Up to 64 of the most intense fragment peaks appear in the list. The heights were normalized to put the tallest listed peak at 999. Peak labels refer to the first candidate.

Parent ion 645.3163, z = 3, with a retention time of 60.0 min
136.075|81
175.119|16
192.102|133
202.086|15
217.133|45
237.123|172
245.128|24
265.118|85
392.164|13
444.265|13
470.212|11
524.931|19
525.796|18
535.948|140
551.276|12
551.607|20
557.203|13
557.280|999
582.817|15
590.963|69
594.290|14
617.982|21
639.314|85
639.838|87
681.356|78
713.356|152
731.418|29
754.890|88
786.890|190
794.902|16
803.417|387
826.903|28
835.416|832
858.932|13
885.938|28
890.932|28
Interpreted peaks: y1 +R = 175.119, y6 = 731.418, y7^2 +R = 444.265, y8^2 +Y = 525.796, y9^2 +N = 582.817, y10^2 +N = 639.838, y11^2 +M[Oxidation] = 713.356, y12^2 +F = 786.890, y12^3 = 524.931, y13^2 +P = 835.416, y13^3 = 557.280, y14^2 +T = 885.938, y14^3 = 590.963, b2 +YT = 265.118, y11-64^2 = 681.356, y12-64^2 = 754.890, y13-64^2 = 803.417, y13-17^2 = 826.903, a2 = 237.123, p-18^3 = 639.314, internal PF-28 = 217.133, internal PF = 245.128, internal PFM[Oxidation] = 392.164, imm Y = 136.075
Rank 1: YTPFM[Oxidation]NNYRPQLFAR
Assignment confidence: high, 99%
Elemental formula: C89H128N24O23S
Intensity explained: 89%
Backbone bonds with an ion: 10 of 14
Observed mass: 1932.927 Da
Order not shown by the fragments: P10-A14

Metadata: Species in the dataset: Yarrowia lipolytica and Rhodotorula toruloides. Sample conditions: strain: IFO0880; material: cells; method: label-free data-dependent acquisition, Orbitrap Fusion Lumos. Peptides were generated by digestion with trypsin. The technique used to fragment the peptides was HCD.